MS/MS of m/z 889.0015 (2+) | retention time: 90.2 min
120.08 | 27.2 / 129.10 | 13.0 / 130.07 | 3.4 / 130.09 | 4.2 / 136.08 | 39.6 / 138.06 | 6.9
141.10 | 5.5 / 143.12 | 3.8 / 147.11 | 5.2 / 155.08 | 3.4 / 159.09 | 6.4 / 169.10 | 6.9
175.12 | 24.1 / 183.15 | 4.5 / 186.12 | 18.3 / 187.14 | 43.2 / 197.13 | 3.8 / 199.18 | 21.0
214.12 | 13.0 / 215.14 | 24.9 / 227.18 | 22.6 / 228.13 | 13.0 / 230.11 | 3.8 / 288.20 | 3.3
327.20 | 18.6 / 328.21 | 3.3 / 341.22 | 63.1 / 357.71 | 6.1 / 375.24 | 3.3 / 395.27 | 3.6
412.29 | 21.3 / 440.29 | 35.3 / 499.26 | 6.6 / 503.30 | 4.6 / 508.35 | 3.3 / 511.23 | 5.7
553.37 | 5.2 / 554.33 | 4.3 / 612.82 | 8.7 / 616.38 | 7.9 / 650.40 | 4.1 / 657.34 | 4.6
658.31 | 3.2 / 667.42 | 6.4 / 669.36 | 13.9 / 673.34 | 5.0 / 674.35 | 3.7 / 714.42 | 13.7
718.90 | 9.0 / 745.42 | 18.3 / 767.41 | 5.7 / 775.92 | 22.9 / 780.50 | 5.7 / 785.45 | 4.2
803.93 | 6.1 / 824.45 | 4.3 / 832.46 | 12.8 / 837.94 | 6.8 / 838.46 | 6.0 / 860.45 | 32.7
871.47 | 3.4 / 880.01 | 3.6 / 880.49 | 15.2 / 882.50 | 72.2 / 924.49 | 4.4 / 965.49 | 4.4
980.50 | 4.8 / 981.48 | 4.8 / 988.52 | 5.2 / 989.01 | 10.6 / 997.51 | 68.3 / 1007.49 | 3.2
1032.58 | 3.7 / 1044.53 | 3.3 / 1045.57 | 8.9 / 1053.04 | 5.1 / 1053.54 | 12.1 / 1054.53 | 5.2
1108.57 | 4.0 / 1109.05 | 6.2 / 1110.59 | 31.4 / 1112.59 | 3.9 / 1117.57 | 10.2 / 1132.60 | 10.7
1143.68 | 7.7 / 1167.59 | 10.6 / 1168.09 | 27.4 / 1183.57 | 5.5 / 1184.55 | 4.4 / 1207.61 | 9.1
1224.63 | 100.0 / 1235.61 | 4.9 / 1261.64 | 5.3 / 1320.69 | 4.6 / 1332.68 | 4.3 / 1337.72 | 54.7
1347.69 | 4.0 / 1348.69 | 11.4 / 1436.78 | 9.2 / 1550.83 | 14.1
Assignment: ILNVINLHDELNTLR 99%
Modified residues: none | Calculated mass: 1775.9894 Da | Intensity explained: 62% | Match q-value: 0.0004 | Protein match: B30.2/SPRY domain-containing protein (si:ch211-14a17.10, A0A8P4GA14) | Protein positions: 758-772 | Organism: Dicentrarchus labrax | Observed mass: 1775.988 Da | Peptide ends: one end was not made by the enzyme | Residues whose order the peaks leave open: N12-T13
Assigned peaks: y10 (1224.63), y8 (997.51), b3 (341.22), y11 (1337.72), int(TL-CO) (187.14), b4 (440.29), y7 (860.45), y9 (1110.59), int(TL) (215.14), y1 (175.12), y13++ (775.92), b2 (227.18), a4 (412.29), a2 (199.18), int(LNV) (327.20), y6 (745.42), int(NV-CO) (186.12), precursor-NH3++ (880.49), y13 (1550.83), y11++ (669.36), int(LN) (228.13), int(NV) (214.12), y14++ (832.46), y12 (1436.78), y10-NH3 (1207.61), y12++ (718.90), y10++ (612.82), y5 (616.38), y8++ (499.26), b6 (667.42), b7 (780.50), y13-NH3++ (767.41), b5 (553.37), y4 (503.30), y11-NH3 (1320.69), int(TL-H2O) (197.13), b9 (1032.58), y2 (288.20)

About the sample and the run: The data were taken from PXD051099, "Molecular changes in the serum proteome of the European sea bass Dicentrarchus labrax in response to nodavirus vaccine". This sample is of Dicentrarchus labrax origin. Sample conditions: material: blood serum. Digestion of the proteins employed trypsin. The peptides were measured on Orbitrap Exploris 480.